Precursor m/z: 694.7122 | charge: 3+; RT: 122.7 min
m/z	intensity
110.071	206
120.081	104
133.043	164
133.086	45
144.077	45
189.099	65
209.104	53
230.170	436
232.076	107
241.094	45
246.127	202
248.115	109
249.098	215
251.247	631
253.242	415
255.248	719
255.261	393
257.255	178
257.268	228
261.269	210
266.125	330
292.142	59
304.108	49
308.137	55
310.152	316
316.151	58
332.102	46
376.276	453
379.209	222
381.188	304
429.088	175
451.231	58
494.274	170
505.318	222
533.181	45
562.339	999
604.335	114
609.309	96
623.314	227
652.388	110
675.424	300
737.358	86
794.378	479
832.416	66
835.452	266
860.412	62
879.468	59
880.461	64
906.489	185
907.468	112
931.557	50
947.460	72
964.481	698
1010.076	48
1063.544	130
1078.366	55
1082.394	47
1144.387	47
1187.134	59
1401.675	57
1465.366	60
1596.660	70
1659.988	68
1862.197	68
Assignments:
- y3, 562.339
- b10, 964.481
- b8, 794.378
- y1, 376.276
- tag ion, 230.170
- b3, 310.152
- b4, 381.188
- y4, 675.424
- y5, 835.452
- b6, 623.314
- y2, 505.318
- immonium H, 110.071
- y6, 906.489
- b5, 494.274
- immonium C(cam), 133.043
- b11, 1063.544
- b9, 907.468
- int AC[Carbamidomethyl], 232.076
- b7, 737.358
- b10-17, 947.460
- a9, 879.468
- b3-18, 292.142
- int HALE, 451.231
- int AH, 209.104
Top hit: TAHALENGLGVIAC[Carbamidomethyl]IGEK[TMT6plex] [almost certain]
Elemental formula: C87[13C]4H153N24[15N]O28S
Theoretical neutral mass: 2081.1142 Da
Share of listed intensity explained: 52%
Bonds covered: 15 of 17
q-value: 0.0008
Taxon: Cyprinodon variegatus
Observed mass: 2081.115 Da

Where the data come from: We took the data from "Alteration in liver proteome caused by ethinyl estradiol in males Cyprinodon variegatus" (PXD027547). Organism: Cyprinodon variegatus. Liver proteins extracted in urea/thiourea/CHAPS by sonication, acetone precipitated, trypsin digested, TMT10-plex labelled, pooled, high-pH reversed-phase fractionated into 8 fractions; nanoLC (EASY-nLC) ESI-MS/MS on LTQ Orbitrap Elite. Sample conditions: run type: fraction series; material: liver; sex: male; TMT mix: 5 ethinyl estradiol 100 ng/L pools and 5 solvent control (DMSO) pools; time: 7 days exposure. Proteins were proteolysed with trypsin. For these measurements the instrument was LTQ Orbitrap Elite.